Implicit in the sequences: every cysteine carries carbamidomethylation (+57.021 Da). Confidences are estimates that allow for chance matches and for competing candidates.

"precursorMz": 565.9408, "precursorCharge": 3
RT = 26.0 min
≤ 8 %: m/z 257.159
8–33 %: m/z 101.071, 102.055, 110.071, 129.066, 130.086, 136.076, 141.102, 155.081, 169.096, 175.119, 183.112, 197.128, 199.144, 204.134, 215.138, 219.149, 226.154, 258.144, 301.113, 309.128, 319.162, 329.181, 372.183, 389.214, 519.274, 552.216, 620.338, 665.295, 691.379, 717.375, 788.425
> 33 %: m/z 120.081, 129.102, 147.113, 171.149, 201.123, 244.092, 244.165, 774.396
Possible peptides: {"NGHNELDQPAFTQPK": "99%"}
Monoisotopic mass: 1694.8012 Da; Mass error: -0.4 ppm; Matched intensity: 42%; Bond coverage: 8 of 14; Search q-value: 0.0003; Protein: 2-oxoglutarate dehydrogenase, mitochondrial (PTTT1_LOCUS17809, A0A8J9X2L8); Position in protein: 548-562; Neutral mass: 1694.801 Da; Stretches of unproven order: N1-H3, N4-E5, D7-Q8, F11-Q13
Peak annotations:
imm. F 120.081
y1-H2O 129.102
y2 244.165
y1 147.113
y1-NH3 130.086
imm. Q 101.071
b5 552.216
y5 620.338
imm. H 110.071
y6 691.379
imm. E 102.055
y7 788.425
b3 309.128
b6 665.295
y2-H2O 226.154
Apparently also in the isolation window: GADIGPTSIDGK (2+), giving b2 129.066, y2 204.134, b3 244.092, y3 319.162, y5 519.274, y7 717.375, y8 774.396

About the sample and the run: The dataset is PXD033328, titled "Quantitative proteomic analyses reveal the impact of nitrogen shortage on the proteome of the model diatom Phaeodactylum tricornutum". The sample analysed here came from Phaeodactylum tricornutum. The sample was digested using trypsin. Spectra were acquired by HCD fragmentation; the instrument was Q Exactive HF.